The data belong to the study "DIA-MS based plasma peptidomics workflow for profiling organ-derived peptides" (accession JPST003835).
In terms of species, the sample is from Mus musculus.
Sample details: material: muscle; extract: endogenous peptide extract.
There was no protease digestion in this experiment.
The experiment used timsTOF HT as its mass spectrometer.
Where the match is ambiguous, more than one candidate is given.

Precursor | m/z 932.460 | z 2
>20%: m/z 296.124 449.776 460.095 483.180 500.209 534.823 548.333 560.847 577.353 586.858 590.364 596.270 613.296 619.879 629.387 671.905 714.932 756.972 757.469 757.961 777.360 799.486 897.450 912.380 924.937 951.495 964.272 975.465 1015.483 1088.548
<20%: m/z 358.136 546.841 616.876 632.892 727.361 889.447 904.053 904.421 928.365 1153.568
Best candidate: AADNQIYIAGHPAFVNY (80%); AADNQIYIAGHAPFVNY (10%)
Measured neutral mass: 1862.905 Da
Fragment assignments, assuming the first: [(296.124, "y2"), (904.421, "y8"), (975.465, "y9"), (1088.548, "y10"), (500.209, "b5"), (613.296, "b6"), (889.447, "b8"), (483.180, "b5-NH3"), (596.270, "b6-NH3"), (358.136, "DNQ internal")]